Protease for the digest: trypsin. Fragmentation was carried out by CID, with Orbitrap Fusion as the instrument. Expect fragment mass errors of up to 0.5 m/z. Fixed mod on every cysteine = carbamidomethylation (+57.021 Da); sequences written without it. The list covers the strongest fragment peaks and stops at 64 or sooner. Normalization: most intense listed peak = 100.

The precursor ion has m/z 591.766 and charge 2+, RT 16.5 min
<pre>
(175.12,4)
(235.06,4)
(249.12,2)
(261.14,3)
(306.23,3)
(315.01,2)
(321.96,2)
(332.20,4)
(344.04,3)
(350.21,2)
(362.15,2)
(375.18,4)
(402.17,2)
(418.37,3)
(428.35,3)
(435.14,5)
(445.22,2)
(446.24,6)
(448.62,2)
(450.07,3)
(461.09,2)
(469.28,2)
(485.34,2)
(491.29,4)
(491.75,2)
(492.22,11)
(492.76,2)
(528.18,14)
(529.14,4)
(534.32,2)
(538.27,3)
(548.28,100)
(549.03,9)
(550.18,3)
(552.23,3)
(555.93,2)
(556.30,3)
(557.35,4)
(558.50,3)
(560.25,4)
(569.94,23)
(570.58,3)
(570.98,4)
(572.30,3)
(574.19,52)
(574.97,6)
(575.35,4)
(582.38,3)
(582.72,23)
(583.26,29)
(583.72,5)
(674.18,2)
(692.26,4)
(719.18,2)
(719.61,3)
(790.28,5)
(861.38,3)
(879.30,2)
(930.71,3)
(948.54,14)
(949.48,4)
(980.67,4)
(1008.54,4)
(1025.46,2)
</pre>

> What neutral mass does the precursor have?
Evaluating 2 × (m/z − 1.00728) gives 1181.517 Da.

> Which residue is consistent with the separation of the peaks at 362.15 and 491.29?
With a residue mass of 129.04, glutamate (E) matches the gap of 129.14.

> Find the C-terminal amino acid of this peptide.
K, that is, lysine.

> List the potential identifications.
SM(ox)SAAEVENTK [firm, 99%]

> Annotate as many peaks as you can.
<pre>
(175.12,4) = ?
(235.06,4) = b2
(249.12,2) = ?
(261.14,3) = ?
(306.23,3) = ?
(315.01,2) = ?
(321.96,2) = b3
(332.20,4) = ?
(344.04,3) = ?
(350.21,2) = ?
(362.15,2) = y3
(375.18,4) = b4-18
(402.17,2) = ?
(418.37,3) = ?
(428.35,3) = ?
(435.14,5) = ?
(445.22,2) = ?
(446.24,6) = b5-18
(448.62,2) = ?
(450.07,3) = ?
(461.09,2) = ?
(469.28,2) = ?
(485.34,2) = ?
(491.29,4) = y4
(491.75,2) = ?
(492.22,11) = ?
(492.76,2) = ?
(528.18,14) = ?
(529.14,4) = ?
(534.32,2) = ?
(538.27,3) = ?
(548.28,100) = y10(2+)
(549.03,9) = ?
(550.18,3) = ?
(552.23,3) = ?
(555.93,2) = ?
(556.30,3) = ?
(557.35,4) = ?
(558.50,3) = ?
(560.25,4) = ?
(569.94,23) = ?
(570.58,3) = ?
(570.98,4) = ?
(572.30,3) = y5-18
(574.19,52) = ?
(574.97,6) = ?
(575.35,4) = ?
(582.38,3) = ?
(582.72,23) = prec-18(2+)
(583.26,29) = ?
(583.72,5) = ?
(674.18,2) = b7-18
(692.26,4) = b7
(719.18,2) = ?
(719.61,3) = ?
(790.28,5) = ?
(861.38,3) = y8
(879.30,2) = ?
(930.71,3) = ?
(948.54,14) = y9
(949.48,4) = y9 M+1
(980.67,4) = ?
(1008.54,4) = ?
(1025.46,2) = ?
</pre>

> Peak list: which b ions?
b2, b3 and b7.